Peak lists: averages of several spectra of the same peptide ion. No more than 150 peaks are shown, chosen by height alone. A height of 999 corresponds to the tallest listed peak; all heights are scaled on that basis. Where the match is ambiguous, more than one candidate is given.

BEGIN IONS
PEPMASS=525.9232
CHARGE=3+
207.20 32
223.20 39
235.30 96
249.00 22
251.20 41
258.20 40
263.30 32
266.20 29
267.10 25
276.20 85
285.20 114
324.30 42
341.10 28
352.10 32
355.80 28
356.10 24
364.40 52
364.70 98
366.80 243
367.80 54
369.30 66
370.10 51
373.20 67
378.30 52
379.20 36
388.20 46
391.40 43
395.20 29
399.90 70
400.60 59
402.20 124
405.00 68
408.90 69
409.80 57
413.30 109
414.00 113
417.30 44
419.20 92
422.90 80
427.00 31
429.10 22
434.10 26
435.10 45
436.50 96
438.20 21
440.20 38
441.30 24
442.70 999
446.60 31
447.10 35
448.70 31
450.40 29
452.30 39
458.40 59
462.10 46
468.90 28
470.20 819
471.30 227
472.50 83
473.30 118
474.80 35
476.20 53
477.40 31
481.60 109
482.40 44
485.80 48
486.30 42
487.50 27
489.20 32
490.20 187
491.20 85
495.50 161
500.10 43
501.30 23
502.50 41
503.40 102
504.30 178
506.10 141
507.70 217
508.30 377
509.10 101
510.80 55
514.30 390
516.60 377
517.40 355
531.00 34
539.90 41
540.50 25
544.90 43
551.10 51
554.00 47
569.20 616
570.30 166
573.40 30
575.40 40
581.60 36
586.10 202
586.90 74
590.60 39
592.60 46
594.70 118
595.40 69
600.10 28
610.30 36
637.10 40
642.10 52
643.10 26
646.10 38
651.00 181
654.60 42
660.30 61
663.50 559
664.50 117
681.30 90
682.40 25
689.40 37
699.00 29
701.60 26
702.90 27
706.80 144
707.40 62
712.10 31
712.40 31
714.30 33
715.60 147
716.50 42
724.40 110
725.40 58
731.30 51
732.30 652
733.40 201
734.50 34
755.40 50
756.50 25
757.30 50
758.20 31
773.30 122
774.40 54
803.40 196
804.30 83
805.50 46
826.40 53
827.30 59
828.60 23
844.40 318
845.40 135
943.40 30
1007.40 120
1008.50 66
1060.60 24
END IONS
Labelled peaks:
276.20 → y2 +EK
413.30 → y3 +H
470.20 → y4 +G
569.20 → y5 +V
285.20 → y5²⁺
732.30 → y6 +Y
366.80 → y6²⁺
803.40 → y7 +A
402.20 → y7²⁺
1060.60 → y10 +GSL
594.70 → y11²⁺ +Q
663.50 → y12²⁺ +H
442.70 → y12³⁺
388.20 → b3 +YSH
660.30 → b6 +QGS
773.30 → b7 +L
844.40 → b8 +A
422.90 → b8²⁺
1007.40 → b9 +Y
504.30 → b9²⁺
651.00 → b12²⁺ +VGH
715.60 → b13²⁺ +E
471.30 → y4 isotope
570.30 → y5 isotope
733.40 → y6 isotope
774.40 → b7 isotope
804.30 → y7 isotope
845.40 → b8 isotope
1008.50 → b9 isotope
Sequences that fit:
1. YSHQGSLAYVGHEK [0.99]
Modifications: none
Elemental formula: C70H102N20O22
Organism: Schizosaccharomyces pombe
Residues the ladder does not order: Y1-S2, G5-S6

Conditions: This one is from Schizosaccharomyces pombe. Frag. method: CID. Fragment m/z values are accurate only to about 0.5.